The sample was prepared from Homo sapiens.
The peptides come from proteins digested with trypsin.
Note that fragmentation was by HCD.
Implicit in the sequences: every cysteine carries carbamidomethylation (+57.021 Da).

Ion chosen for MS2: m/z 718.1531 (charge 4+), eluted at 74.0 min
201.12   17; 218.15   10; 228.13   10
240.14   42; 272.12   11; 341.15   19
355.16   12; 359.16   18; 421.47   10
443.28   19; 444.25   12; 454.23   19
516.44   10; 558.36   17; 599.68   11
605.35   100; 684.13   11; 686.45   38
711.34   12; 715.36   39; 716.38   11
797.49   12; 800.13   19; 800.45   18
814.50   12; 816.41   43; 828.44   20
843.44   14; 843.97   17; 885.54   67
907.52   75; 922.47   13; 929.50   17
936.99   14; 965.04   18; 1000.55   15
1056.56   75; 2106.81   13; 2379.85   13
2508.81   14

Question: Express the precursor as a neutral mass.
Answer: 2868.583 Da, obtained as 4 × (m/z − 1.00728).

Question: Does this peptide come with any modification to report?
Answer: None.

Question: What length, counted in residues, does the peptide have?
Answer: 26 residues long.

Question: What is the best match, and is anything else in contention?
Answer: GDVSLKDIIDPAFRASWIAQKLNLAK
Probability correct: 99%

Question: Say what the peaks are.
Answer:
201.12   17 [y_2-NH3]; 218.15   10 [y_2]; 228.13   10 [internal-LN]
240.14   42 [unknown]; 272.12   11 [b_3]; 341.15   19 [b_4-H2O]
355.16   12 [unknown]; 359.16   18 [b_4]; 421.47   10 [unknown]
443.28   19 [y_8++]; 444.25   12 [unknown]; 454.23   19 [b_5-H2O]
516.44   10 [unknown]; 558.36   17 [y_5]; 599.68   11 [unknown]
605.35   100 [y_16+++]; 684.13   11 [unknown]; 686.45   38 [y_6]
711.34   12 [unknown]; 715.36   39 [b_7]; 716.38   11 [unknown]
797.49   12 [y_7-NH3]; 800.13   19 [y_21+++]; 800.45   18 [a_8]
814.50   12 [y_7]; 816.41   43 [unknown]; 828.44   20 [b_8]
843.44   14 [b_16++]; 843.97   17 [unknown]; 885.54   67 [y_8]
907.52   75 [y_16++]; 922.47   13 [unknown]; 929.50   17 [unknown]
936.99   14 [unknown]; 965.04   18 [y_17++]; 1000.55   15 [unknown]
1056.56   75 [b_10]; 2106.81   13 [unknown]; 2379.85   13 [unknown]
2508.81   14 [unknown]